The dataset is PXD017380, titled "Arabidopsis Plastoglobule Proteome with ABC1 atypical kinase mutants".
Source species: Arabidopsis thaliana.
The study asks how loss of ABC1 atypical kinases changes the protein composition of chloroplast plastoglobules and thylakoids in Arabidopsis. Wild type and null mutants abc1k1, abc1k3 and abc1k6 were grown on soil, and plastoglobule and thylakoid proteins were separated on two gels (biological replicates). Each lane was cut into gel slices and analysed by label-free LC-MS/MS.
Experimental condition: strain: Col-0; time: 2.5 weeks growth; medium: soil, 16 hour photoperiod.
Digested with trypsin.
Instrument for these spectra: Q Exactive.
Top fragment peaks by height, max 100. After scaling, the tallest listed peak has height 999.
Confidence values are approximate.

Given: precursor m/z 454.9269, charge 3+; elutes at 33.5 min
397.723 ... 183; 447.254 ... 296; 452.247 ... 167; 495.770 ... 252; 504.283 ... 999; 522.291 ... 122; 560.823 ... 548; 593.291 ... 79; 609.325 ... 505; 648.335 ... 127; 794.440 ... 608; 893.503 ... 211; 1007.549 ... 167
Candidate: EIINVK[Carbamidomethyl]SFIDK
Confidence: good, 90%
Modified residues: carbamidomethylation on K6 | Intensity explained: 95% | Bond coverage: 6 of 10
Marked peaks: 522.29 is y4, 609.33 is y5, 794.44 is y6, 397.72 is y6++, 893.50 is y7, 447.25 is y7++, 1007.55 is y8, 504.28 is y8++, 560.82 is y9++, 495.77 is y8-NH3++, 452.25 is b4-H2O